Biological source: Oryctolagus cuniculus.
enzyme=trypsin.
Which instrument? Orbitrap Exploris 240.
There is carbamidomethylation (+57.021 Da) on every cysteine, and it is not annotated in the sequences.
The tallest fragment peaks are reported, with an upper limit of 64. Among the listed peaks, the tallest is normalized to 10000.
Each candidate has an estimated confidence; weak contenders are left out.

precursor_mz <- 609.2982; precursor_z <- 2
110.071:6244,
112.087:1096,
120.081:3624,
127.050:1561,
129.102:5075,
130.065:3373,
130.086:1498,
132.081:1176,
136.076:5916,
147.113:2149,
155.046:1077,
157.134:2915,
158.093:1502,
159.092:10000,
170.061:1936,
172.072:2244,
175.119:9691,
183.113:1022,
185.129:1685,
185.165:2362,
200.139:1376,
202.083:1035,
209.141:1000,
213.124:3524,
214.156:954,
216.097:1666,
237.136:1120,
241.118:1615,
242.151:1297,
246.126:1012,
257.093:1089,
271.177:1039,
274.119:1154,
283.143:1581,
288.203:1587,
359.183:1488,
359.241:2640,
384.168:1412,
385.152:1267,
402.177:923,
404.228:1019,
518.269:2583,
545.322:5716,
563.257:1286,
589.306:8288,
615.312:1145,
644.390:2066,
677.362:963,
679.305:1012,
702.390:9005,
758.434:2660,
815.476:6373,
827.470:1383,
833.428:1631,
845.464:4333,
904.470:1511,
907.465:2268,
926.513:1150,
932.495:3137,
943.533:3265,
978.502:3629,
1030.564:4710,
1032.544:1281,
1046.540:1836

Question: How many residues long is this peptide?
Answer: The peptide is 11 residues long.

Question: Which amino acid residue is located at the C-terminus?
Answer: R (arginine).

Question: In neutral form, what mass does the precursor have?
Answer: Result 1216.582 Da; calc: (m/z − 1.00728) × 2.

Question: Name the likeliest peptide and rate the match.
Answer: GNNSSNVWALR [0.90]

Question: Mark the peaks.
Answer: y1 (175.119) | y2 (288.203) | y3 (359.241) | y4 (545.322) | y5 (644.390) | y6 (758.434) | y7 (845.464) | y8 (932.495) | y9 (1046.540) | b2 (172.072) | y1-NH3 (158.093) | y2-NH3 (271.177) | b2-NH3 (155.046) | Imm-R-NH3 (112.087) | Imm-W (159.092)
Probable co-eluting peptide: WSQLLANSAAR (2+), giving b2 (274.119) | b3 (402.177) | y4 (404.228) | y5 (518.269) | y6 (589.306) | y7 (702.390) | y8 (815.476) | y9 (943.533) | y10 (1030.564)